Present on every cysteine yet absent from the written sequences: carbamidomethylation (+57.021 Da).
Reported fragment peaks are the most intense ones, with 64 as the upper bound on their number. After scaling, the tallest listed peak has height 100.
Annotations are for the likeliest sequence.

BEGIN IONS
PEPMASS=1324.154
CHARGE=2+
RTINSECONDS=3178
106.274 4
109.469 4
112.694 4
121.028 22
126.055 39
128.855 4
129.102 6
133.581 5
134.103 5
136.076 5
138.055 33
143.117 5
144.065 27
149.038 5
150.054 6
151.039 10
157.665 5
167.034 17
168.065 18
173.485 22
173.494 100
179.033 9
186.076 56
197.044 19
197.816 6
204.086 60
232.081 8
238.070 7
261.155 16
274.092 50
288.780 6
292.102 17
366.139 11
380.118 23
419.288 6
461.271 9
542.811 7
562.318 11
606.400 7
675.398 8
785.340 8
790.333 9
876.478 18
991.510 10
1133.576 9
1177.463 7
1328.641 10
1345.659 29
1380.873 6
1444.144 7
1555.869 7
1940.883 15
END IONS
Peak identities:
- 261.155: y3+
- 461.271: y5+
- 562.318: y6+
- 675.398: y7+
- 876.478: y9+
- 991.510: y10+
- 1133.576: y12+
- 1345.659: y14+
- 790.333: b8+
- 129.102: y1-H2O+
- 1328.641: y14-NH3+
Assignment: NGDSGM(ox)LVNTALLPDAAN(deam)SNITSIGGK
Estimated confidence: 0.85
Modified residues: oxidation on M6 and deamidation on N18
Elemental formula: C109H183N31O43S
Matched intensity: 16%
Stretches of unproven order: N1-V8, N9-L13, P14-D15, S19-N20, S23-I24, G25-K27

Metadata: Peptides were produced with trypsin as the protease. Instrument and fragmentation method: Orbitrap Fusion, HCD.